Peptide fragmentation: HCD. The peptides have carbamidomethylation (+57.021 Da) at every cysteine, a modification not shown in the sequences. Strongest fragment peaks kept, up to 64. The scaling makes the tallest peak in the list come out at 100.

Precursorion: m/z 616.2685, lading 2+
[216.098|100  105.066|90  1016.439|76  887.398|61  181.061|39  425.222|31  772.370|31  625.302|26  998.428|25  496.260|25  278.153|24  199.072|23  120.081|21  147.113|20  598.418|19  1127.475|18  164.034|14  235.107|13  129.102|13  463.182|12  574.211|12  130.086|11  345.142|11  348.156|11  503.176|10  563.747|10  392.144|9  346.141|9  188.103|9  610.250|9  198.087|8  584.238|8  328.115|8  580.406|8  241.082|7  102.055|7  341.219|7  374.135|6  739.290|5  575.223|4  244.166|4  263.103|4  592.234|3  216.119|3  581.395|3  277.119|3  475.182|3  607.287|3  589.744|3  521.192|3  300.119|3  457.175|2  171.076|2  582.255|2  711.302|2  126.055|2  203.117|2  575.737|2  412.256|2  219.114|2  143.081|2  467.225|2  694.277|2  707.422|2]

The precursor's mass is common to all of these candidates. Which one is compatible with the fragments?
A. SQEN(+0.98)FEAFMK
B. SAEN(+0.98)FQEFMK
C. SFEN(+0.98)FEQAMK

The answer is A.

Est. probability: 0.99
Fragment ions: 216.098 = b2, 1016.439 = y8, 887.398 = y7, 425.222 = y3, 772.370 = y6, 625.302 = y5, 998.428 = y8-H2O, 496.260 = y4, 278.153 = y2, 199.072 = b2-NH3, 120.081 = F immonium, 147.113 = y1, 1127.475 = y9-NH3, 235.107 = int(N(+0.98)F-CO), 129.102 = y1-H2O, 463.182 = int(N(+0.98)FEA), 130.086 = y1-NH3, 345.142 = b3, 348.156 = int(FEA), 563.747 = y9-H2O^2, 392.144 = int(EN(+0.98)F), 188.103 = a2, 198.087 = b2-H2O, 328.115 = b3-NH3, 102.055 = E immonium, 374.135 = int(EN(+0.98)F-H2O), 263.103 = int(N(+0.98)F), 277.119 = int(FE), 607.287 = y5-H2O, 521.192 = int(EN(+0.98)FE), 219.114 = int(AF)